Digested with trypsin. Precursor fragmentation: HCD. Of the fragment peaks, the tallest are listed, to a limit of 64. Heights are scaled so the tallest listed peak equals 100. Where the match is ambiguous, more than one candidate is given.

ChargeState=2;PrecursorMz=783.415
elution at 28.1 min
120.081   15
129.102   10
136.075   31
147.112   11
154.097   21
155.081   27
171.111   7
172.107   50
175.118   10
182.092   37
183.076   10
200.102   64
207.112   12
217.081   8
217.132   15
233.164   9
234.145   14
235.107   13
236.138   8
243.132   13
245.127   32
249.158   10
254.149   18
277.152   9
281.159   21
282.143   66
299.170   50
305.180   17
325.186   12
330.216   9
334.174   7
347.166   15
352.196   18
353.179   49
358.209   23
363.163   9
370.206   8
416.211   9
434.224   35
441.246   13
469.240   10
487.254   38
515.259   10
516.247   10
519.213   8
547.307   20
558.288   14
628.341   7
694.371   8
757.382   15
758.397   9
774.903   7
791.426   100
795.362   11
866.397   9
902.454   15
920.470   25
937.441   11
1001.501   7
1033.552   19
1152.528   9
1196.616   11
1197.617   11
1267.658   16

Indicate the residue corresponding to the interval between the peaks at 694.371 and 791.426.
A residue mass of 97.053, that of proline (P), matches the observed gap of 97.055.

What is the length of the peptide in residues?
14 residues.

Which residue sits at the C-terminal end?
Lysine [K].

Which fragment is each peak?
immonium F = 120.081; y1-H2O = 129.102; immonium Y = 136.075; y1 = 147.112; internal-AV = 171.111; a2 = 172.107; b2-H2O = 182.092; b2-NH3 = 183.076; b2 = 200.102; internal-AY-CO = 207.112; internal-PF-CO = 217.132; y2 = 234.145; internal-AY = 235.107; internal-LE = 243.132; internal-PF = 245.127; internal-YL-CO = 249.158; internal-YL = 277.152; b3-H2O = 281.159; b3-NH3 = 282.143; b3 = 299.170; y3 = 305.180; internal-VAY = 334.174; b4-H2O = 352.196; b4-NH3 = 353.179; internal-PFI = 358.209; b4 = 370.206; y4-H2O = 416.211; y4 = 434.224; internal-LEPF = 487.254; b5-H2O = 515.259; b5-NH3 = 516.247; y5 = 547.307; internal-PFIEA = 558.288; b6-H2O = 628.341; y6 = 694.371; b7-H2O = 757.382; parent-NH3^2+ = 774.903; y7 = 791.426; y8-H2O = 902.454; y8 = 920.470; b9-H2O = 1001.501; y9 = 1033.552; y10 = 1196.616; y10 isotope = 1197.617; y11 = 1267.658

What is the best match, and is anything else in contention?
QAVAYLEPFIEASK, probability 99%

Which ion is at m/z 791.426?
Identity of m/z 791.426: y7 - the last 7 residues (PFIEASK), charge 1+.

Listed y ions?
y1, y2, y3, y4, y5, y6, y7, y8, y9, y10 and y11.

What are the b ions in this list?
b2, b3 and b4.

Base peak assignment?
m/z 791.426 is y7: the last 7 residues (PFIEASK), charge 1+.